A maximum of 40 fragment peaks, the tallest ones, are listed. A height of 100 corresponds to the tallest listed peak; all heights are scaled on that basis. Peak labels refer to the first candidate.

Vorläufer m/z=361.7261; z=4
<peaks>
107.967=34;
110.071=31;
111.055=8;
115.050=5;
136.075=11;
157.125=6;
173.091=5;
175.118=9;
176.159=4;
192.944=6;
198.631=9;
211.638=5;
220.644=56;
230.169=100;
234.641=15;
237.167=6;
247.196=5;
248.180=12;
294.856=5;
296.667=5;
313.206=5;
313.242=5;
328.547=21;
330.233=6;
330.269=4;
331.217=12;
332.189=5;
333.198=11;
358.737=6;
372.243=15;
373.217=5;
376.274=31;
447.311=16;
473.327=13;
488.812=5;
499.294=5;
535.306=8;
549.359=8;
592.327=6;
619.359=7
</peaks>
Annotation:
y1 +K(tmt) 376.274
y2 +A 447.311
y4 +GD 619.359
y5^2+ +K(tmt) 488.812
b1 +(tmt)-T 331.217
b2^2+ +H 234.641
b4^3+ +K(tmt)G 294.856
b5^2+ +D 499.294
b5^3+ 333.198
imm. H 110.071
intact tag 230.169
What it could be:
#1 (tmt)-THK(tmt)GDAK(tmt) (prob. 0.99)
Chemical formula: C55[13C]12H113N14[15N]3O17; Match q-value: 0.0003; Protein: Cell growth-regulating nucleolar protein (Lyar, Q08288); Protein positions: 67-73; Species: Mus musculus; Precursor neutral mass: 1442.875 Da; Residues the ladder does not order: none

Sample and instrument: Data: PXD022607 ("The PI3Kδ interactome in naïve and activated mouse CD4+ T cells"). Source species: Mus musculus. The sample was digested using trypsin. Which instrument and fragmentation? Q Exactive Plus and HCD.